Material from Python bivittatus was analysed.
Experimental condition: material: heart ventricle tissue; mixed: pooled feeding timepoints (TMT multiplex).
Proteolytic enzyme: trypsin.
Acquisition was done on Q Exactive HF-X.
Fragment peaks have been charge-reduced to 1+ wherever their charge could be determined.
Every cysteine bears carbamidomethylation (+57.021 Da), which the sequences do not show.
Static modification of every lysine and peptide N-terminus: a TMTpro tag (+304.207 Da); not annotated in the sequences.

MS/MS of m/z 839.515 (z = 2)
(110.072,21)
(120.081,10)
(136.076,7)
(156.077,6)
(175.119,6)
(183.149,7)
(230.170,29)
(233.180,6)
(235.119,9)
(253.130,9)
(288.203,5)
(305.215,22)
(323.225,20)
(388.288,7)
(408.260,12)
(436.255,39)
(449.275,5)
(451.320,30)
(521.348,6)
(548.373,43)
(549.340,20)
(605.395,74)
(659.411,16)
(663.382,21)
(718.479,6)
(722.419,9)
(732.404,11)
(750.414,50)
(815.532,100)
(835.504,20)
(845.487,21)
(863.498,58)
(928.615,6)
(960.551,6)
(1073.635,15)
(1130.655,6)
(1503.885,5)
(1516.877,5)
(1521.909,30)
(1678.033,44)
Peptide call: MINSLPIGPK (prob. 99%)
Modified residues: only the fixed ones
Elemental formula: C64[13C]14H134N14[15N]4O19S
Calculated mass: 1677.0144 Da
Share of listed intensity explained: 75%
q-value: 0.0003
Protein match: Collagen alpha-6(VI) chain (LOC103065903, A0A9F5IJ11)
Protein positions: 52-61
Organism: Python bivittatus
Precursor neutral mass: 1677.015 Da
Fragment annotation: [(305.215, "tag ion"), (408.260, "a1"), (436.255, "b1"), (451.320, "y1"), (521.348, "a2"), (548.373, "y2"), (549.340, "b2"), (605.395, "y3"), (663.382, "b3"), (718.479, "y4"), (722.419, "a4"), (732.404, "b4-H2O"), (750.414, "b4"), (815.532, "y5"), (835.504, "a5"), (845.487, "b5-H2O"), (863.498, "b5"), (928.615, "y6"), (960.551, "b6"), (1073.635, "b7"), (1130.655, "b8"), (1678.033, "prec")]